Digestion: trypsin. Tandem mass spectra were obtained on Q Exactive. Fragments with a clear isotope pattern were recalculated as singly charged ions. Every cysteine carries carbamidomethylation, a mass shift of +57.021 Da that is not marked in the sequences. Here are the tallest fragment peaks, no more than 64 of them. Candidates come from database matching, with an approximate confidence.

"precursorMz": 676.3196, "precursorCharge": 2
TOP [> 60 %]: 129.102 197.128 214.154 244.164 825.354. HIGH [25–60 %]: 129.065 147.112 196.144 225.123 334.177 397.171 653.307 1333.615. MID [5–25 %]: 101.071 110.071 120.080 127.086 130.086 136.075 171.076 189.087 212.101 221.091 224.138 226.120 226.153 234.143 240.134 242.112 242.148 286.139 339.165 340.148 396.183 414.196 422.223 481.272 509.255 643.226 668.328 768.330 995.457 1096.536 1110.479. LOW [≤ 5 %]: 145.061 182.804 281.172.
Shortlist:
1. QIDGLGN[+0.9840]GSSSTSK (0.99)
Modified residues: deamidation on N7
Formula: C53H90N16O25
Theoretical neutral mass: 1350.6263 Da
Bonds covered: 10 of 13
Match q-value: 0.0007
Annotation: 825.354 is y9, 129.102 is y1-18, 214.154 is a2, 225.123 is b2-17, 653.307 is y7, 397.171 is b4-17, 147.112 is y1, 768.330 is y8, 340.148 is b3-17, 234.143 is y2, 286.139 is int. IDG, 224.138 is b2-18, 130.086 is y1-17, 995.457 is y11, 171.076 is int. ST-18, 189.087 is int. ST, 242.148 is b2, 1110.479 is y12, 339.165 is b3-18, 422.223 is y4, 414.196 is b4, 396.183 is b4-18, 509.255 is y5, 101.071 is a1, 145.061 is int. GS